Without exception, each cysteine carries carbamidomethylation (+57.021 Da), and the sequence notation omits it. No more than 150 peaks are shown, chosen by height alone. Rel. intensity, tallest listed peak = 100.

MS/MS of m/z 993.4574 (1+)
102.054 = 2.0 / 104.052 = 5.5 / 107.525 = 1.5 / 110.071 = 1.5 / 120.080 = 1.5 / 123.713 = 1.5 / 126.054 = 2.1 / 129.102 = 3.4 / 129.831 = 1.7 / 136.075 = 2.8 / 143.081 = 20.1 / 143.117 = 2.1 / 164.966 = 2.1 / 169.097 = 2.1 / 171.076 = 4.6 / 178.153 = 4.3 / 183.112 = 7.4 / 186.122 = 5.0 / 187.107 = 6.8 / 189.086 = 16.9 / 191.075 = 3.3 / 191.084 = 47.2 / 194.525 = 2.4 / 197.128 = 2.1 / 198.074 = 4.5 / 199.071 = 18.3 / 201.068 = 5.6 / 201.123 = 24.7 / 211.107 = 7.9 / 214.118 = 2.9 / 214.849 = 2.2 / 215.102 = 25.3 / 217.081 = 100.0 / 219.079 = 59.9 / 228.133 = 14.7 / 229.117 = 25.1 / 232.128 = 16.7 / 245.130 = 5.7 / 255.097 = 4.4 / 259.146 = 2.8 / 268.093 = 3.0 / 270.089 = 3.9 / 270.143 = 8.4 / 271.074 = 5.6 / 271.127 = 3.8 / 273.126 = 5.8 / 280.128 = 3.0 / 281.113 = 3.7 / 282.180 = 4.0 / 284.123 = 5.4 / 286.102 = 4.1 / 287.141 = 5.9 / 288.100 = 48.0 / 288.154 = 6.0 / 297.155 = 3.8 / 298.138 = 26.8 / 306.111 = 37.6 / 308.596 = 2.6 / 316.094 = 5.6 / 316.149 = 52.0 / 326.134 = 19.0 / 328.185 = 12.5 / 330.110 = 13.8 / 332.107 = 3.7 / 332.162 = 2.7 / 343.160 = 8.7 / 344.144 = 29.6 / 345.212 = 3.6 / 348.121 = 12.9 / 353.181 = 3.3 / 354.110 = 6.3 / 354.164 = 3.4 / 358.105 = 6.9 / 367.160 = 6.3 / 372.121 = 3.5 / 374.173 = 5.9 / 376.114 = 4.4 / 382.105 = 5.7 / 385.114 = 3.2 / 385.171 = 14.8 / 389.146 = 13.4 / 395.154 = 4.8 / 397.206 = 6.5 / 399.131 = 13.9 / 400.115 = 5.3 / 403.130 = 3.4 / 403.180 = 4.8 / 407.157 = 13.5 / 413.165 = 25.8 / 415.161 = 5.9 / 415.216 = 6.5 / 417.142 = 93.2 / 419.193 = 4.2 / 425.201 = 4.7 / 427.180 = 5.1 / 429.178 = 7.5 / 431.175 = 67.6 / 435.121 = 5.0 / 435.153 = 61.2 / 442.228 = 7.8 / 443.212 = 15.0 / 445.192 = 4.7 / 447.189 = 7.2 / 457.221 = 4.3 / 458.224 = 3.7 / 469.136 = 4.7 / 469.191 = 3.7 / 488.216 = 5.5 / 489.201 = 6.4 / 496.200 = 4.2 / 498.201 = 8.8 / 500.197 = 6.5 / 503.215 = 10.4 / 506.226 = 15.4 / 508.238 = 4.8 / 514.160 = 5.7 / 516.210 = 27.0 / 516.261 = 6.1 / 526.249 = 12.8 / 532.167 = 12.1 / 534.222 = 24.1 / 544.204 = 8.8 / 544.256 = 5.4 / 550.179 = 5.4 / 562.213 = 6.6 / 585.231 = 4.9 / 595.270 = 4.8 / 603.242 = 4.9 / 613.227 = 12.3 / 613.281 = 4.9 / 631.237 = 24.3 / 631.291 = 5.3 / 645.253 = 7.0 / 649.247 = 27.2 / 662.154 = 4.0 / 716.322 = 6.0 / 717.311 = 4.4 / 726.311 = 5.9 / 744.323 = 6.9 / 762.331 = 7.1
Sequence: SMSEVDLNV - 0.99
Elemental formula: C40H68N10O17S; Calculated mass: 992.4485 Da; Matched intensity: 47%; Protein match: Neuroblast differentiation-associated protein AHNAK (AHNAK, Q09666); Protein positions: 570-578; Neutral mass: 992.450 Da; Order not fixed by the main ion series: S1-M2, N8-V9
Matched peaks:
- b4-18, 417.14
- internal-SEVD, 431.18
- b4, 435.15
- b2, 219.08
- internal-SEV, 316.15
- a2, 191.08
- b3, 306.11
- internal-EVD, 344.14
- b6, 649.25
- b5-18, 516.21
- internal-SEV-18, 298.14
- b6-18, 631.24
- b5, 534.22
- internal-EVD-18, 326.13
- y2, 232.13
- a5, 506.23
- y4-17, 443.21
- internal-MSE-18, 330.11
- a4, 407.16
- internal-MSE, 348.12
- internal-VDL, 328.19
- internal-DLN, 343.16
- y4-18, 442.23
- internal-MSEV, 447.19
- b7, 762.33
- b7-18, 744.32
- Imm-M, 104.05
- y3, 345.21
- y2-18, 214.12
- Imm-E, 102.05

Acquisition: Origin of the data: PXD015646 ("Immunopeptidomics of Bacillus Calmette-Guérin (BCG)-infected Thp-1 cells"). Experimental condition: organism: Homo sapiens infected with Mycobacterium bovis BCG; strain: THP-1; material: macrophage-like cells (PMA-differentiated); treatment: infection with BCG-GFP; extract: HLA class I-bound peptides (W6/32 immunoprecipitation); fraction: pooled odd HPLC fractions. The peptides under study were measured in the absence of a protease digestion step. Measurements were performed with Orbitrap Fusion Lumos as the instrument.